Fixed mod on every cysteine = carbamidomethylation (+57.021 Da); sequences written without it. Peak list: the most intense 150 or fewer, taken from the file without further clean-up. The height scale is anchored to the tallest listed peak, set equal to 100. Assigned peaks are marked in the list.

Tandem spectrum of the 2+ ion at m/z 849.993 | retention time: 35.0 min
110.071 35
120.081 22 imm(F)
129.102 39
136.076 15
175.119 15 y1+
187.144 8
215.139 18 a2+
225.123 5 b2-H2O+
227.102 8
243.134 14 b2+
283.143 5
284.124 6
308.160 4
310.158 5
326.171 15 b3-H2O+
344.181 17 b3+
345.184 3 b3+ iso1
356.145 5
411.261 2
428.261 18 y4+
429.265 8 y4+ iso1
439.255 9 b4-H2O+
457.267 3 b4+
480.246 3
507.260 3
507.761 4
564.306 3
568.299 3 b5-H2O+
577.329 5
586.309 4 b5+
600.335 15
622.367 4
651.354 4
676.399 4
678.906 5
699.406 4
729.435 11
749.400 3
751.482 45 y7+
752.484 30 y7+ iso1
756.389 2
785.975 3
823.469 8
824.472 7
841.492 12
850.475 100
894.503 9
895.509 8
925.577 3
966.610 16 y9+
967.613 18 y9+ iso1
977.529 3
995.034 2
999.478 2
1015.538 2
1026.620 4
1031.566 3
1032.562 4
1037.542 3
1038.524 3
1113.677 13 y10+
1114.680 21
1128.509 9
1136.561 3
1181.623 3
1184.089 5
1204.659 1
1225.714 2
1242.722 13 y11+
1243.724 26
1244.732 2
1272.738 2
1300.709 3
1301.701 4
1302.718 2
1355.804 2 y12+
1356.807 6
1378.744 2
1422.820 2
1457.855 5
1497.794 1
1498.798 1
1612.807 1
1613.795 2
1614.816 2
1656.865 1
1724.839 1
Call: ELTIEFSKPLLPVGR
Confidence: high, 99%
Molecular formula: C79H131N19O22
Cleavages seen: 8 of 14
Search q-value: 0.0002
Neutral mass: 1697.971 Da
Stretches of unproven order: E1-L2, S7-K8, P9-L11, P12-G14

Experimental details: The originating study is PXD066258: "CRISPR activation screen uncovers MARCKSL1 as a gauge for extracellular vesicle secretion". This sample is of Homo sapiens origin. The protein sample was treated with trypsin for digestion. Fragmentation method: HCD.